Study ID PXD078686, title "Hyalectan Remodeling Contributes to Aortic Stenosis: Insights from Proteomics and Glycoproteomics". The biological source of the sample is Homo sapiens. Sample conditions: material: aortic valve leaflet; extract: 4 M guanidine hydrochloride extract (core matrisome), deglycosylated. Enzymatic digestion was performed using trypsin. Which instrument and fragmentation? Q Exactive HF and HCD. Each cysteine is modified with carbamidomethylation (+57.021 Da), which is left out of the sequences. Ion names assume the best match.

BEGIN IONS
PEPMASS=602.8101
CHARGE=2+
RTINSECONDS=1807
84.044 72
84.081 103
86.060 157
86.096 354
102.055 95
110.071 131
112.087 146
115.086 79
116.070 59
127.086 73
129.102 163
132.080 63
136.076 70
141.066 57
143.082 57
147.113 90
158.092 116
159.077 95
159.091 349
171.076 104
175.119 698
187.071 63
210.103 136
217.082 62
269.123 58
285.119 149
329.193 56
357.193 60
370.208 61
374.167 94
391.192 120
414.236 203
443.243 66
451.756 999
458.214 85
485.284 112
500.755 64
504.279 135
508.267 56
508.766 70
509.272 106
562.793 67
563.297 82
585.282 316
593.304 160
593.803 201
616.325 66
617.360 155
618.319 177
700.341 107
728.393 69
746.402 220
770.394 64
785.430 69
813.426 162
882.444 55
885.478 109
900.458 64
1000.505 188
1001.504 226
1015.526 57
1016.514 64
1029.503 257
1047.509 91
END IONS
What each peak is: y7++ 451.756 | y1 175.119 | Imm-L/I 86.096 | Imm-W 159.091 | b8 1029.503 | a8 1001.504 | y6 746.402 | parent-H2O++ iso1 593.803 | y8-NH3 1000.505 | b6 813.426 | parent-H2O++ 593.304 | y5 617.360 | Imm-R-NH3 112.087 | y4 504.279 | y3 391.192 | y1-NH3 158.092 | y7-NH3 885.478 | b5 700.341 | y8++ 509.272 | Imm-E 102.055 | y3-NH3 374.167 | b3 458.214 | Imm-E-H2O 84.044 | y6-H2O 728.393 | a6 785.430 | y7-NH3++ 443.243 | y8-NH3++ 500.755 | b7 900.458 | internal-SE 217.082 | b7-H2O 882.444
Match: WDRELISER via the M+1 peak [probable, 90%]
Molecular formula: C52H82N16O17 | Monoisotopic mass: 1202.6044 Da | Backbone bonds with an ion: 8 of 8